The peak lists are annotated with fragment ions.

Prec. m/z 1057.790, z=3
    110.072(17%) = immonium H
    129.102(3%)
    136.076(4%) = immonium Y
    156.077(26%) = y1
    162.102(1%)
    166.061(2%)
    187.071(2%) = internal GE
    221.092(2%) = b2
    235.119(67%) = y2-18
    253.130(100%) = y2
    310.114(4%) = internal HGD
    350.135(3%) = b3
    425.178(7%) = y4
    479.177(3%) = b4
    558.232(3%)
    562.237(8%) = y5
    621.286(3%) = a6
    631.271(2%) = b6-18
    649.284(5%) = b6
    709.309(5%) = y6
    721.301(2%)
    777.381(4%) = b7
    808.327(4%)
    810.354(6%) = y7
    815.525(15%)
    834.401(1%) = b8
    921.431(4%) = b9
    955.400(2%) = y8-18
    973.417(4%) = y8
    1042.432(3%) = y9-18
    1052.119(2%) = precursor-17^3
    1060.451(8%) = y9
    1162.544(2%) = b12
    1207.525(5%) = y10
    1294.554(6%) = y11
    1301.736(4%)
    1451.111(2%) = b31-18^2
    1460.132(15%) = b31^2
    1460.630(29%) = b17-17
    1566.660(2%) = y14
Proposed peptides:
* YGEEGLKGSGPSGGSGGGANGTSFSYTFHGDPH (confidence 99%)
Modified residues: none
Chemical formula: C136H191N39O50
Matched intensity: 91%
Cleavages seen: 19 of 32
Order taken from the database: Y1-G2, G5-L6, G10-S12, G13-A19, N20-T22, G30-D31

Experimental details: Origin (species): Homo sapiens. Precursor fragmentation: HCD.